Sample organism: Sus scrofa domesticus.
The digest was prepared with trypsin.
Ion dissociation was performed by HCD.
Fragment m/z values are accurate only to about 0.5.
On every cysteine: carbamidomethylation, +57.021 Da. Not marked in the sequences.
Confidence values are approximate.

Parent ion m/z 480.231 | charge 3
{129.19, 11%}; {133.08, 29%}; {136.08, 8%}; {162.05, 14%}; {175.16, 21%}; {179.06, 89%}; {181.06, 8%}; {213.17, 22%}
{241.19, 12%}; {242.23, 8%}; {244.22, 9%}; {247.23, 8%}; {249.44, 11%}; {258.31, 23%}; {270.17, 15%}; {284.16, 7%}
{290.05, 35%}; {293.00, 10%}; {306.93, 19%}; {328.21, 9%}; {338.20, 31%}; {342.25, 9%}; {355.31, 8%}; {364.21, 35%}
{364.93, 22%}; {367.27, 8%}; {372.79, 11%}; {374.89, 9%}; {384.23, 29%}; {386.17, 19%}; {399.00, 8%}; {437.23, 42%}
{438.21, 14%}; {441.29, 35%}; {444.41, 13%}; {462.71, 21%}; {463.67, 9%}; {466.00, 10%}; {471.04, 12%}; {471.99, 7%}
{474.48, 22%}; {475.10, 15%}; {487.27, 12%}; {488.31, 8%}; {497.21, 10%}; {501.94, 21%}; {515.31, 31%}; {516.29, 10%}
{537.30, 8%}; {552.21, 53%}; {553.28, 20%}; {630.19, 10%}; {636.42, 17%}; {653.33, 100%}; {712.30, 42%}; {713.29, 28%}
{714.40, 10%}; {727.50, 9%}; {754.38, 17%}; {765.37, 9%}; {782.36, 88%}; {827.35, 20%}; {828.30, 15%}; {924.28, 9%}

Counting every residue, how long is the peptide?
Peptide length = 11 residues.

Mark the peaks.
136.08,imm. Y
175.16,y1
241.19,b2-NH3
258.31,b4(2+) or b2
306.93,b5(2+)
338.20,y2
355.31,b6-H2O(2+)
364.21,b6(2+)
386.17,b3
437.23,y3
438.21,y3 13C
444.41,b7(2+)
462.71,y7(2+)
474.48,parent-H2O(3+)
487.27,a4
501.94,b8(2+)
515.31,b4
516.29,b4 13C
552.21,y4
553.28,y4 13C
712.30,y5
827.35,y6

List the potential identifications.
TRKEPDCDVYR 99%

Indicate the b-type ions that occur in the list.
b3, b4, b5, b6, b7 and b8.

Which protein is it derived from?
Sperm-associated acrosin inhibitor (P26461), residues 32 to 42; it is shared, with other genes numbering 22.

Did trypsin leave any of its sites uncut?
Yes, 2; the enzyme did not cut after R2 and K3.

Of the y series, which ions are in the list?
y1, y2, y3, y4, y5, y6 and y7.